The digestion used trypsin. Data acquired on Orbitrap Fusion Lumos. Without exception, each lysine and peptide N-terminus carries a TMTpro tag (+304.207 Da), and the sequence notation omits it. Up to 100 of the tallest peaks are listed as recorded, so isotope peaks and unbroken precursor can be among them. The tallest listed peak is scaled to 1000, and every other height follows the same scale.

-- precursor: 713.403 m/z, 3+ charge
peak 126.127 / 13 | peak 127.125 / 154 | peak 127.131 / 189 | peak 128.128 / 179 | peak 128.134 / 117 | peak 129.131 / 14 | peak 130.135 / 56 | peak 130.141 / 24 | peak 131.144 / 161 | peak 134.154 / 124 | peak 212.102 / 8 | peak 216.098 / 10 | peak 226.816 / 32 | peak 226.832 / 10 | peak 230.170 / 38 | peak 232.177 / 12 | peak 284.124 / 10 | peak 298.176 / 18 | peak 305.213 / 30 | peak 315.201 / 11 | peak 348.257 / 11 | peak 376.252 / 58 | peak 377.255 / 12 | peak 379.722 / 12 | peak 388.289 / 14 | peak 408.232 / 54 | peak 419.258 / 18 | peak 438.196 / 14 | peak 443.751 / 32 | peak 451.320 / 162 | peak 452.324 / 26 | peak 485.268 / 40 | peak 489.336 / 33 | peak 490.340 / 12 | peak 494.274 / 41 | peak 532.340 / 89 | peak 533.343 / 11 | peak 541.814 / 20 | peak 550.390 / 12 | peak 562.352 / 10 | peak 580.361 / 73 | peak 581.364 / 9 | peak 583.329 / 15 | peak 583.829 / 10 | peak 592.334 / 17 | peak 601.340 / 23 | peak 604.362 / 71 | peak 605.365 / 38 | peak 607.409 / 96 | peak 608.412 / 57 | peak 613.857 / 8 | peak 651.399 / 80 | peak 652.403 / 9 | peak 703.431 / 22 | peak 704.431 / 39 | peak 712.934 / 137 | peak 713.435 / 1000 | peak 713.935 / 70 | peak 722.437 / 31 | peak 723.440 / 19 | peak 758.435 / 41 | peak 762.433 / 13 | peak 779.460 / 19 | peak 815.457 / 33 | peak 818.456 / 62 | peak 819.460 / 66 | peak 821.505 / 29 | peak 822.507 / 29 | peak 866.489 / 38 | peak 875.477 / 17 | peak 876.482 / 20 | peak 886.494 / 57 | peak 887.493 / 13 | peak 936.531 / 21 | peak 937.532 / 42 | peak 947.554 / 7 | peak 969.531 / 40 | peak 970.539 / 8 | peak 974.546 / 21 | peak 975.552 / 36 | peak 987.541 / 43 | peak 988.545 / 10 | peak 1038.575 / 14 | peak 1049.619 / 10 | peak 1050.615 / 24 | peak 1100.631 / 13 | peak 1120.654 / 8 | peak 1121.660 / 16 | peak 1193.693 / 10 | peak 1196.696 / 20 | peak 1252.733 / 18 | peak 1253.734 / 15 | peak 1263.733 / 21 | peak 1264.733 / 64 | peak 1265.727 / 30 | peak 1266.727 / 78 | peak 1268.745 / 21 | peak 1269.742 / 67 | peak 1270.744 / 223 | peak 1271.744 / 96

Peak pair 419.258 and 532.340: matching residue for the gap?
Observed difference: 113.082. Matching residue: leucine or isoleucine (L/I). Residue mass: 113.084.

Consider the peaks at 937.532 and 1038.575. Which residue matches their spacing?
The gap is 101.043, which matches threonine (T), residue mass 101.048.

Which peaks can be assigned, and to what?
y1 +K (451.320), y2 +E (580.361), y3 +A (651.399), y4 +Q (779.460), y5 +S (866.489), y6 +A (937.532), y7 +T (1038.575), b1 +N (419.258), b2 +L (532.340), b4 +PE (758.435), b5 +G (815.457), b6 +A (886.494), b7 +T (987.541), b8 +L (1100.631), y2-18 (562.352), y4-17 (762.433), b7-18 (969.531), PEG internal (284.124), cleaved tag (305.213), reporter (126.127), reporter (127.125), reporter (127.131), reporter (128.128), reporter (128.134), reporter (129.131), reporter (130.135), reporter (130.141), reporter (131.144), reporter (134.154), y1 iso1 (452.324), b2 iso1 (533.343), y2 iso1 (581.364), y3 iso1 (652.403), b6 iso1 (887.493), b7-18 iso1 (970.539), b7 iso1 (988.545)

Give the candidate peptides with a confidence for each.
NLPEGATLTASQAEK (confidence 0.99)

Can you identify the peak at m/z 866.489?
m/z 866.489: y5, the last 5 residues (SQAEK), charge 1+.

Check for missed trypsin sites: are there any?
There are none.

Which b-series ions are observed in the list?
b1, b2, b4, b5, b6, b7 and b8.